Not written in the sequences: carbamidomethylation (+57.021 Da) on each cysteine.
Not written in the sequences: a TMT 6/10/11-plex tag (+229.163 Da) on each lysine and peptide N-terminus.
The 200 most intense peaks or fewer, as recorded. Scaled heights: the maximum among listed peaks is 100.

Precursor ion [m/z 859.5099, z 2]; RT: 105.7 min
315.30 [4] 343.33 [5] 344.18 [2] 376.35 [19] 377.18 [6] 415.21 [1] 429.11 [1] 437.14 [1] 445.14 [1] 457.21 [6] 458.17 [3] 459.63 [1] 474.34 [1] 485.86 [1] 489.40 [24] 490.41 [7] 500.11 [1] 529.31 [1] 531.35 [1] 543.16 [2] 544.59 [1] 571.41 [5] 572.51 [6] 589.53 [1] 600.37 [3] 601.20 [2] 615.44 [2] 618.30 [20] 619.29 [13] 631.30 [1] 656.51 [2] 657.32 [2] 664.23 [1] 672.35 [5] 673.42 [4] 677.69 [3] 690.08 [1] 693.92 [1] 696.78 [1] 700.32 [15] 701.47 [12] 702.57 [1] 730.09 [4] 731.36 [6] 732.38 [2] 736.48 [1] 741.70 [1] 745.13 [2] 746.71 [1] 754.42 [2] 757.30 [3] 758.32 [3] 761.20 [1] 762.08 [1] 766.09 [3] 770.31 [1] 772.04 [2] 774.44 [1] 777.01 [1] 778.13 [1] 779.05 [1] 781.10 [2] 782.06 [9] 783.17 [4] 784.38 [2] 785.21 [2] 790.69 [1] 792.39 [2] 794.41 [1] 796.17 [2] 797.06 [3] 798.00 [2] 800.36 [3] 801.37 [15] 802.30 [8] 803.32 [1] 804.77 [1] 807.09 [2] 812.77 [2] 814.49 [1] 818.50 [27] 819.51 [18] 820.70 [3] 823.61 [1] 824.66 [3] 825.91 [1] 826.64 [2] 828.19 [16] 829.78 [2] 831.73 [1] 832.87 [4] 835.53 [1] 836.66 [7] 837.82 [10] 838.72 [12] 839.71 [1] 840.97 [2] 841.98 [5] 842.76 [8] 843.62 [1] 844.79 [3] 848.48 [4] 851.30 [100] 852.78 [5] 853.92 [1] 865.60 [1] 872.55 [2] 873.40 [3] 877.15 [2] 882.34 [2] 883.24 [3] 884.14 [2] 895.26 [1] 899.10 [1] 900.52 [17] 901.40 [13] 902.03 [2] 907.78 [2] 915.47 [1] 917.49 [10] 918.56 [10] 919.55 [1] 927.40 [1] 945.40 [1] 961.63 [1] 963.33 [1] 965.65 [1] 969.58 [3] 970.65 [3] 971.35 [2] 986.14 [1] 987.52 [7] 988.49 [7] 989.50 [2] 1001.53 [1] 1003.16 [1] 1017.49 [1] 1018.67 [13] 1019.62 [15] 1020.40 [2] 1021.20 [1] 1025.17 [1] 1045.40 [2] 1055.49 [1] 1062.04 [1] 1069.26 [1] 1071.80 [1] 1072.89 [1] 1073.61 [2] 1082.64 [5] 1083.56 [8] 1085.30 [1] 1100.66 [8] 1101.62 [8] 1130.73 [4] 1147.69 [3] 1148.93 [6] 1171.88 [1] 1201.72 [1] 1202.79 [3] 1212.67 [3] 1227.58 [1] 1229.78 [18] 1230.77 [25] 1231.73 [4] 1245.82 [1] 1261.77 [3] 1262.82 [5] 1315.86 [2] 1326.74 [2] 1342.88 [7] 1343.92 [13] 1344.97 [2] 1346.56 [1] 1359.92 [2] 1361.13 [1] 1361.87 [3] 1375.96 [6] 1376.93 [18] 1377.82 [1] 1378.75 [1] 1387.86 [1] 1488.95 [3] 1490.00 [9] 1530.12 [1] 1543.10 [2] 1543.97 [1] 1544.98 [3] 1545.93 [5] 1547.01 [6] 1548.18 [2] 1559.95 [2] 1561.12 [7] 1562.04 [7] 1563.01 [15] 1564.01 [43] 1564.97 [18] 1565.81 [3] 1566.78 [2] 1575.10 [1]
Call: LNNETVSIELK
ID confidence: very strong, 99%
Molecular formula: C70[13C]8H134N16[15N]2O24
Theoretical neutral mass: 1717.0027 Da
Precursor error: +1.5 ppm
Intensity explained: 31%
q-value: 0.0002
Protein: Small nuclear ribonucleoprotein Sm D1 (PAPYR_10527, A0ABQ8UAQ5)
Residues: 268-278
Protein's organism: Paratrimastix pyriformis
Neutral mass: 1717.005 Da
Residues the ladder does not order: none
Peak identities:
y1 376.35
y2 489.40
y3 618.30
y4 731.36
y5 818.50
y6 917.49
y7 1018.67
y8 1147.69
y9 1261.77
b1 343.33
b2 457.21
b3 571.41
b4 700.32
b5 801.37
b6 900.52
b7 987.52
b8 1100.66
b9 1229.78
b10 1342.88
y3-H2O 600.37
y8-NH3 1130.73
b7-H2O 969.58
b8-H2O 1082.64
b8-NH3 1083.56
b9-NH3 1212.67
a1 315.30
a4 672.35
a6 872.55
y1 iso1 377.18
y2 iso1 490.41
y4 iso1 732.38
b5 iso1 802.30
y5 iso1 819.51

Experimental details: Sample species: Paratrimastix pyriformis. Recorded for this sample: material: cells; tmt channels: differential centrifugation subcellular fractions (LOPIT). Protease: trypsin. MS instrument: Orbitrap Fusion | fragmentation: CID. Expect fragment mass errors of up to 0.5 m/z.